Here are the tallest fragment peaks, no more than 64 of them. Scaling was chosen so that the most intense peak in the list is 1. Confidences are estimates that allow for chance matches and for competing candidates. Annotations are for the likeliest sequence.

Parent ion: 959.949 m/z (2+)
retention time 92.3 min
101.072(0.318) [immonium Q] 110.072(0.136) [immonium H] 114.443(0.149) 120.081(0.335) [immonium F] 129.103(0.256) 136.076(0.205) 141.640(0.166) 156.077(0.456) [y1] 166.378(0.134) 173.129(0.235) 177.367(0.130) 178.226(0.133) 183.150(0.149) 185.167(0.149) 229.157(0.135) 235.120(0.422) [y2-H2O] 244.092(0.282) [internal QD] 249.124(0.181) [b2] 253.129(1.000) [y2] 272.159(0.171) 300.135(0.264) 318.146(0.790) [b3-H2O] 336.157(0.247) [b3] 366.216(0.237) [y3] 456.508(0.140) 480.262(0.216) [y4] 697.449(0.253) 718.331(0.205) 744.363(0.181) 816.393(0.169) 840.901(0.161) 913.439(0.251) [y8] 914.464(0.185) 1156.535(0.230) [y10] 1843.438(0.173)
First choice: FTSIQDANEGTQFNLPH
Confidence: high
Calculated mass: 1917.8857 Da | Explained intensity: 58% | Bond coverage: 8 of 16 | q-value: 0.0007 | Protein match: HTH OST-type domain-containing protein (AXG93_3802s1050, A0A176VIK3) | Species: Marchantia polymorpha

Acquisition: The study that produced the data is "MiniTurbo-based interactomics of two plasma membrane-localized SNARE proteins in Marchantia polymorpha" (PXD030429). The biological source of the sample is Marchantia polymorpha. Proteolysis was carried out with trypsin. Instrument: Q Exactive, HCD.